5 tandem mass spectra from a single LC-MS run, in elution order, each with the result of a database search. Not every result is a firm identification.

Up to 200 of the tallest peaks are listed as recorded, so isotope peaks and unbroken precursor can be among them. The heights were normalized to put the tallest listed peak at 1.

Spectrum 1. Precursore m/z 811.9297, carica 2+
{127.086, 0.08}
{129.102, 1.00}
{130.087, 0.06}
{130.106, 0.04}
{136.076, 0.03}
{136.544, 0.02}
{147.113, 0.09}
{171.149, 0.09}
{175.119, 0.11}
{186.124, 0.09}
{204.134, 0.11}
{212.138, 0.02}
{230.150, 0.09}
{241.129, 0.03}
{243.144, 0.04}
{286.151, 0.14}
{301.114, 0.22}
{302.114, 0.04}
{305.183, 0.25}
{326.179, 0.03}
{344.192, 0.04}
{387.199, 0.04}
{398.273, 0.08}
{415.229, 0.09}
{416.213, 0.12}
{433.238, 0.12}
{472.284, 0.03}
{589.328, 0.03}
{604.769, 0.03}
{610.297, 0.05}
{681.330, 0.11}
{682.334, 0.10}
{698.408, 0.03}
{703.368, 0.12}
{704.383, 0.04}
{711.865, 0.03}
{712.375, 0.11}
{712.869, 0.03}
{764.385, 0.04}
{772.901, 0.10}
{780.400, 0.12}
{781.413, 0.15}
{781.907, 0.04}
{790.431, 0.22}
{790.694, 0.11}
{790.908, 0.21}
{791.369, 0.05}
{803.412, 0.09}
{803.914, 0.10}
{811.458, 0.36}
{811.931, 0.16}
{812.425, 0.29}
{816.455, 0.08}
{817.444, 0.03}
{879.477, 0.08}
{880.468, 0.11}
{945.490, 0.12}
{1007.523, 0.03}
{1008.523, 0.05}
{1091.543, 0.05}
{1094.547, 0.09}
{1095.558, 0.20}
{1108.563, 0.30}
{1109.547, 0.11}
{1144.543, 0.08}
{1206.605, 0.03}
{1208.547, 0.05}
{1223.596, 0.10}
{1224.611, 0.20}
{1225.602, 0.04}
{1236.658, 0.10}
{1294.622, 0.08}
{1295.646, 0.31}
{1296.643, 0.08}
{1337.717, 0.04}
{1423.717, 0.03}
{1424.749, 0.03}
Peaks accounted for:
mz,ion
147.113,y1
204.134,y2
305.183,y3
433.238,y4
589.328,y6
703.368,y7
816.455,y8
945.490,y9
1108.563,y10
1236.658,y11
1337.717,y12
286.151,b3
387.199,b4
1091.543,b10
129.102,y1-H2O
130.087,y1-NH3
186.124,y2-H2O
415.229,y4-H2O
416.213,y4-NH3
803.412,precursor-NH3++
811.931,precursor++
136.076,Imm-Y
130.106,y1-H2O isotope
803.914,precursor-NH3++ isotope
Leading candidate: GGK(+43.01)TKYELNGVQTGK, 65% or (+43.01)-GGKTKYELNGVQTGK, 20%
These differ only in where the modification sits.

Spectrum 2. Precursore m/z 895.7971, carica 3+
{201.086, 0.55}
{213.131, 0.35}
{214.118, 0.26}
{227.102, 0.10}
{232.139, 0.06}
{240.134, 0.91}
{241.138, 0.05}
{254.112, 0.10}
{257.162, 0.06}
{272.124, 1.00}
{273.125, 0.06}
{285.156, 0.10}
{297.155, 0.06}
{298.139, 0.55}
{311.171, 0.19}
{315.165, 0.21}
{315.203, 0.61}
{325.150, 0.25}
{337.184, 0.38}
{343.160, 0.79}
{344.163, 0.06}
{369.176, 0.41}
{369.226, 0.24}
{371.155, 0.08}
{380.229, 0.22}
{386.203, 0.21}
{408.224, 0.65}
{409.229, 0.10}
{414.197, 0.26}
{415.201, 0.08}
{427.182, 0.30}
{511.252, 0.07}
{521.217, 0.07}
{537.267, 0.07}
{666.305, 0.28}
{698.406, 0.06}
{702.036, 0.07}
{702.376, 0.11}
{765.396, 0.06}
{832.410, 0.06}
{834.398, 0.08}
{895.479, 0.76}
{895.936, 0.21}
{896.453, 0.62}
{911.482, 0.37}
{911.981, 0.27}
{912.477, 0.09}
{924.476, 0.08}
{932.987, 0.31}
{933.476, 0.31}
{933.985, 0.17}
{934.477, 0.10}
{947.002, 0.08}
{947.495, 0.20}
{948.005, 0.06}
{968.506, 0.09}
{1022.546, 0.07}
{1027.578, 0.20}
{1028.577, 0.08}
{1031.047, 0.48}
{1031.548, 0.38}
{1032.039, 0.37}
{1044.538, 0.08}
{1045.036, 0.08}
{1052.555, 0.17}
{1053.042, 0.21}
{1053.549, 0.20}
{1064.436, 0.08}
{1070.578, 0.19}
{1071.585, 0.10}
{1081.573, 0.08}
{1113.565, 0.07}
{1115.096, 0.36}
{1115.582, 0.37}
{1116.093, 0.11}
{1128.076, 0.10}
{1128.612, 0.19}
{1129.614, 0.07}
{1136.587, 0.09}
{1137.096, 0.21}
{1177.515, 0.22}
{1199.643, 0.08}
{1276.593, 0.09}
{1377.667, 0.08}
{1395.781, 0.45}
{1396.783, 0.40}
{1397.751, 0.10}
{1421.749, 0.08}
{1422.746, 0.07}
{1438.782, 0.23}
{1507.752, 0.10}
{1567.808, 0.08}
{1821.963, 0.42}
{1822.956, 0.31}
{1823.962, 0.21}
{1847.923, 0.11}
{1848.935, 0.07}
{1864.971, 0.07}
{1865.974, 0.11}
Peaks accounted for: none
Leading candidate: none found

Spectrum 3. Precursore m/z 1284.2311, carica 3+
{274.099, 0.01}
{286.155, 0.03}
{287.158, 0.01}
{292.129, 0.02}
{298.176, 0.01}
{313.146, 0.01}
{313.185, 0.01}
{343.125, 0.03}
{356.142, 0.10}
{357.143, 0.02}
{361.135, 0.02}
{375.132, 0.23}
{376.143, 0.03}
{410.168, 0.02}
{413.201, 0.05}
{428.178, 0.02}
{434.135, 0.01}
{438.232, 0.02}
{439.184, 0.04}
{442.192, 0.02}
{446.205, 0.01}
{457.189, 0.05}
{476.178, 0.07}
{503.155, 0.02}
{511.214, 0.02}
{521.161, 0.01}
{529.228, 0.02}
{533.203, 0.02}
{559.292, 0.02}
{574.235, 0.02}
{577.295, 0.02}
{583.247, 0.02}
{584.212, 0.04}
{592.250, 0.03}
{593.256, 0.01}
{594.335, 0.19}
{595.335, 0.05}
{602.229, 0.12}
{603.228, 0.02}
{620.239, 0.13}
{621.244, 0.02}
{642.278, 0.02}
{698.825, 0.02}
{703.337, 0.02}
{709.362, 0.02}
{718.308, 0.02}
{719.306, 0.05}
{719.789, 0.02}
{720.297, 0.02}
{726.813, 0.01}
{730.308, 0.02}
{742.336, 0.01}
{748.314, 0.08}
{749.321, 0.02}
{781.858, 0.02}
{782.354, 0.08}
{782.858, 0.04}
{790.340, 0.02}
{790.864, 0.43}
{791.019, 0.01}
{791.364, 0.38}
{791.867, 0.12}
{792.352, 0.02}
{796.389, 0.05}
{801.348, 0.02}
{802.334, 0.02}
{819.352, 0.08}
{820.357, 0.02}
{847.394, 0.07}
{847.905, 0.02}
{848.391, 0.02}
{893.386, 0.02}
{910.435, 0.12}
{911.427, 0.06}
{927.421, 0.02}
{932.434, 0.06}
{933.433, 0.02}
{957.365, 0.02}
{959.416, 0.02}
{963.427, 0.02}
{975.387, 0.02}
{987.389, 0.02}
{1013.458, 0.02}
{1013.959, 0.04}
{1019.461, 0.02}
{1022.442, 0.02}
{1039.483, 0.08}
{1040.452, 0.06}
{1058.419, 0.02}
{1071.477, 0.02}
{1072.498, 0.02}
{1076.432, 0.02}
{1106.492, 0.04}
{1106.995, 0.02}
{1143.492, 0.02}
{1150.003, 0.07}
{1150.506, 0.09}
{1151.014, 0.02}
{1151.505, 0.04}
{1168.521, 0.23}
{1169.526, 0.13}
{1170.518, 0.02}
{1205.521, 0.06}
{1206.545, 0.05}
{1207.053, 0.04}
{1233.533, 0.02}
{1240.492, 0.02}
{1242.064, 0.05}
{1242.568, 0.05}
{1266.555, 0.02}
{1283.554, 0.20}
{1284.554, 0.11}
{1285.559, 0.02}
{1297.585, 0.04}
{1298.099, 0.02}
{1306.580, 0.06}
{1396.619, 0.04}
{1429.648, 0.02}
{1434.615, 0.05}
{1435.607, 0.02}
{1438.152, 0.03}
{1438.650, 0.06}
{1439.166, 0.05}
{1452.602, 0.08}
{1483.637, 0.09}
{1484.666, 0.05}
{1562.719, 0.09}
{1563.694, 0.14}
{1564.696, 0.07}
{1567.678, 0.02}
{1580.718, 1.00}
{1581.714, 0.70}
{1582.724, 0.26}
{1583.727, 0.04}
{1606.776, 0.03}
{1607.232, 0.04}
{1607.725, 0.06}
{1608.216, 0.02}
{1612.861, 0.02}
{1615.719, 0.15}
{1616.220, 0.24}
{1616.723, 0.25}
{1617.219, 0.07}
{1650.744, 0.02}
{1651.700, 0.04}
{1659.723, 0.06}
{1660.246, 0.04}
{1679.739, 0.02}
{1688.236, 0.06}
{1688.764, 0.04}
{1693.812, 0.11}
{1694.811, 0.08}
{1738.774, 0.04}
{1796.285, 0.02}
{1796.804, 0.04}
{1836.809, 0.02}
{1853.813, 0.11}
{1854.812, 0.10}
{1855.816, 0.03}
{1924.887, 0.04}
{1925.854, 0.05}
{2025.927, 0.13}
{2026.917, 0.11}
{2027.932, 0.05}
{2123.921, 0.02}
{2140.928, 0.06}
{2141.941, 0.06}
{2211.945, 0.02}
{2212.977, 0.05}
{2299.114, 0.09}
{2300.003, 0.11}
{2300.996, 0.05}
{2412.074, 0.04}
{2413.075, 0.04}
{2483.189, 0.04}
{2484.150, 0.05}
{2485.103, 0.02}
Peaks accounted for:
mz,ion
438.232,y3
594.335,y4
709.362,y5
796.389,y6
910.435,y7
1039.483,y8
1168.521,y9
642.278,y10++
1396.619,y11
698.825,y11++
1483.637,y12
742.336,y12++
1580.718,y13
790.864,y13++
1693.812,y14
847.394,y14++
1853.813,y15
927.421,y15++
1924.887,y16
2025.927,y17
1013.458,y17++
2140.928,y18
2211.945,y19
1106.492,y19++
1150.003,y20++
2412.074,y21
1206.545,y21++
1242.064,y22++
1306.580,y23++
1438.650,y25++
1567.678,y27++
1659.723,y29++
1688.236,y30++
1738.774,y31++
1796.285,y32++
375.132,b3
476.178,b4
533.203,b5
620.239,b6
975.387,b9
1076.432,b10
1022.442,y8-NH3
1562.719,y13-H2O
1563.694,y13-NH3
781.858,y13-H2O++
782.354,y13-NH3++
1836.809,y15-NH3
2123.921,y18-NH3
1233.533,y22-NH3++
1297.585,y23-H2O++
1429.648,y25-H2O++
1607.232,y28-H2O++
1650.744,y29-H2O++
1679.739,y30-NH3++
602.229,b6-H2O
957.365,b9-H2O
1058.419,b10-H2O
292.129,internal-YQ
298.176,internal-IPS
356.142,internal-PEE
361.135,internal-DTGS
413.201,internal-PSLD
446.205,internal-TAC(+57.02)I
457.189,internal-PEET
357.143,internal-PEE isotope
595.335,y4 isotope
603.228,b6-H2O isotope
621.244,b6 isotope
782.858,y13-NH3++ isotope
791.364,y13++ isotope
791.867,y13++ 2nd isotope
1013.959,y17++ isotope
1106.995,y19++ isotope
1150.506,y20++ isotope
1151.014,y20++ 2nd isotope
1169.526,y9 isotope
1207.053,y21++ isotope
1242.568,y22++ isotope
1564.696,y13-NH3 isotope
1581.714,y13 isotope
1582.724,y13 2nd isotope
1583.727,y13 3rd isotope
1607.725,y28-H2O++ isotope
1608.216,y28-H2O++ 2nd isotope
1694.811,y14 isotope
1854.812,y15 isotope
1855.816,y15 2nd isotope
2026.917,y17 isotope
2027.932,y17 2nd isotope
2141.941,y18 isotope
2413.075,y21 isotope
Leading candidate: C(+57.02)VDTGSPEETYQ(+0.98)ALSADTAC(+57.02)IPSLDEENSDRYQK, 75% or C(+57.02)VDTGSPEETYQALSADTAC(+57.02)IPSLDEENSDRYQK picked at isotope +1, 20%
Deamidation and a 13C precursor both add about 1 Da.

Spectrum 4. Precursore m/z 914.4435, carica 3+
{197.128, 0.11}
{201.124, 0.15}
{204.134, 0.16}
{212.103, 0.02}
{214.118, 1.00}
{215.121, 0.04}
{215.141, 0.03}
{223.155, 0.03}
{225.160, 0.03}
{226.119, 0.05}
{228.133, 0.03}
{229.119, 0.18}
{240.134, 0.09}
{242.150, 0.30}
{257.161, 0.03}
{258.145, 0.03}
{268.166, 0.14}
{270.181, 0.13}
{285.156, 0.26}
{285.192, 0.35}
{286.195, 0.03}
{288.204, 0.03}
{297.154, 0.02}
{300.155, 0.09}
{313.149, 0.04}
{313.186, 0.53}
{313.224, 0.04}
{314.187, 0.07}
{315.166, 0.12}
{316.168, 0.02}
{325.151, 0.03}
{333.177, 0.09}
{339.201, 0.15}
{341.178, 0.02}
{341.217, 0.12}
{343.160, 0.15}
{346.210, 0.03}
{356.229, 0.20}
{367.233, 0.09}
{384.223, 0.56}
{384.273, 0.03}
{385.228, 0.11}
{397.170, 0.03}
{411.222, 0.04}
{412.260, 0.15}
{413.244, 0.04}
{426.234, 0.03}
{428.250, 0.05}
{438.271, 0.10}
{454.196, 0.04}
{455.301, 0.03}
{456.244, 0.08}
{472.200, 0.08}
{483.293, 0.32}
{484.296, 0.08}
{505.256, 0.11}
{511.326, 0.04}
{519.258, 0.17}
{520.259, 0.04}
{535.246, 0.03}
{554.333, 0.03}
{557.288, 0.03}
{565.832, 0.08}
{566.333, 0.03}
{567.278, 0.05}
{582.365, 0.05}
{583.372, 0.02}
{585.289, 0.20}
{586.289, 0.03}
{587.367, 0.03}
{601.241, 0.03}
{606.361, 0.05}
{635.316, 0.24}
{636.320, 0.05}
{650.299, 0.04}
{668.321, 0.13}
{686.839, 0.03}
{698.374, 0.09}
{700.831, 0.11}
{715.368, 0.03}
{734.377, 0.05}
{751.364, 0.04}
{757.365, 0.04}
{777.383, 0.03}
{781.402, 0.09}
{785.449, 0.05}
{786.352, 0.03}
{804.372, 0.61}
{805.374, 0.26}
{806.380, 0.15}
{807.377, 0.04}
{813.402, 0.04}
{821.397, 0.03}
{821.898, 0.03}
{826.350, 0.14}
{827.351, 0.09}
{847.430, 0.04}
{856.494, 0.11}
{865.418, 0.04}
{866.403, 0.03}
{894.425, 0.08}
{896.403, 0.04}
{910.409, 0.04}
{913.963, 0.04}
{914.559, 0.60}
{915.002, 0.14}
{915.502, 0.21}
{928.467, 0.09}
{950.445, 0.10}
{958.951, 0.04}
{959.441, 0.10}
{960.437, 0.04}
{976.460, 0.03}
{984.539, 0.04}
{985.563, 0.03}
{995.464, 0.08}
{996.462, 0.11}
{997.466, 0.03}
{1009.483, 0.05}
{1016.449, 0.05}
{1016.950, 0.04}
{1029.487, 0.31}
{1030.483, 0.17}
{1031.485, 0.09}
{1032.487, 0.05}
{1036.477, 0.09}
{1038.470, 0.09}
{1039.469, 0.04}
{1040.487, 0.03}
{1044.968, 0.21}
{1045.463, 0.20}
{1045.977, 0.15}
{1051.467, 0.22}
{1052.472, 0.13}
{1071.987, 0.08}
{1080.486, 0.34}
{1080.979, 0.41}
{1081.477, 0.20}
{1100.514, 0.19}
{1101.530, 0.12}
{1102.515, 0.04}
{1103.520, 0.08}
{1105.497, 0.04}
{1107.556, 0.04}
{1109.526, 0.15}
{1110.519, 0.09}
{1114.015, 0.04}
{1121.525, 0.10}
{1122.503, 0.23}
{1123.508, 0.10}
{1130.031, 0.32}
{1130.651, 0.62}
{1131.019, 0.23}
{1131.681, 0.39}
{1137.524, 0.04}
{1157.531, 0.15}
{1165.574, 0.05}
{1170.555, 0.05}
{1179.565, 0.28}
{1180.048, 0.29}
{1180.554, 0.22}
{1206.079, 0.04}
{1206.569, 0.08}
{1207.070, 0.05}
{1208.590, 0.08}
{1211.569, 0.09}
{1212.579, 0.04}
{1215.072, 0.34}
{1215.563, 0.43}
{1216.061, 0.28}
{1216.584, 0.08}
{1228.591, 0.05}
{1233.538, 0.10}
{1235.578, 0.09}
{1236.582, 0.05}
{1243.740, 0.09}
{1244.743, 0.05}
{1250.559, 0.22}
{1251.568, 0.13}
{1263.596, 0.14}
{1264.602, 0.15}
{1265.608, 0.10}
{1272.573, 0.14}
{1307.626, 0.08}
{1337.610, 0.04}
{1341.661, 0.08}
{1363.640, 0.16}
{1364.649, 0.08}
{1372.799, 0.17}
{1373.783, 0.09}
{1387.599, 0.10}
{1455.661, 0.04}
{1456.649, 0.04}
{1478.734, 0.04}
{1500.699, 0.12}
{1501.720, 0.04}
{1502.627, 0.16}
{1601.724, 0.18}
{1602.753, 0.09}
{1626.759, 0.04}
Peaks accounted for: none
Leading candidate: unknown

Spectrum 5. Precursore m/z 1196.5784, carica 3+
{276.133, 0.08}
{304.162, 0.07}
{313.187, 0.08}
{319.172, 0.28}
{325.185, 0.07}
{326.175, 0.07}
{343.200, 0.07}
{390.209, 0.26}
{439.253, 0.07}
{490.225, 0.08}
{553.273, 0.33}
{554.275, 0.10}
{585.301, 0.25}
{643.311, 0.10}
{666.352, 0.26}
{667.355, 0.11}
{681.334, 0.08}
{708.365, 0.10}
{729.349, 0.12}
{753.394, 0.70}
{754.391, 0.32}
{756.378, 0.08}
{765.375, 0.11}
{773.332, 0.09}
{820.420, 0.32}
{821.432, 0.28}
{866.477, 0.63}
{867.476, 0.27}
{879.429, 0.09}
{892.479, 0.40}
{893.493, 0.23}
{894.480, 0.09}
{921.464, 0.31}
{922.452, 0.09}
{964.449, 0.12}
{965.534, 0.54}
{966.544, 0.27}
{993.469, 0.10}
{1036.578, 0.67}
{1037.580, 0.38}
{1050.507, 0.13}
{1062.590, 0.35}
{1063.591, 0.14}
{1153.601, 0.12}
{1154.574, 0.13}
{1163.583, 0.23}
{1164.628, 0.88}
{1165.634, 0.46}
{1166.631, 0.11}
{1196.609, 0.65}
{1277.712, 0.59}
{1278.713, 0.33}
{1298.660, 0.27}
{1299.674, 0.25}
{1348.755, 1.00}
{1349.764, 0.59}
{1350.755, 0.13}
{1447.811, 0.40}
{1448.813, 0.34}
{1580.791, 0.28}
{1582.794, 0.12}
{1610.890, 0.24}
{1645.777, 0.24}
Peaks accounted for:
mz,ion
319.172,y3
390.209,y4
553.273,y5
666.352,y6
753.394,y7
866.477,y8
965.534,y9
1036.578,y10
1164.628,y11
1277.712,y12
1348.755,y13
1447.811,y14
1610.890,y15
1582.794,y28-NH3++
729.349,b6-H2O
313.187,internal-AIQ
325.185,internal-TQI-H2O
343.200,internal-TQI
554.275,y5 isotope
667.355,y6 isotope
754.391,y7 isotope
867.476,y8 isotope
966.544,y9 isotope
1037.580,y10 isotope
1165.634,y11 isotope
1166.631,y11 2nd isotope
1278.713,y12 isotope
1349.764,y13 isotope
1448.813,y14 isotope
Leading candidate: EKM(+15.99)TQIMFETFNC(+57.02)PAMYVAIQAVLSLYASGR picked at isotope +2, 40% or EKMTQIM(+15.99)FETFN(+0.98)C(+57.02)PAMYVAIQAVLSLYASGR picked at isotope +1, 20% or EKMTQIM(+15.99)FETFNC(+57.02)PAMYVAIQAVLSLYASGR picked at isotope +2, 20% or EKMTQIMFETFNC(+57.02)PAM(+15.99)YVAIQAVLSLYASGR picked at isotope +2, 5%

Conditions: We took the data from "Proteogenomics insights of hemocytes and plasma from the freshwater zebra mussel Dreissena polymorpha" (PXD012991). The sample was taken from Dreissena polymorpha. Proteins run briefly into SDS-PAGE, excised as a single band, trypsin digested; peptides analysed by LC-MS/MS on a Q Exactive HF. Proteins were cut into peptides with trypsin.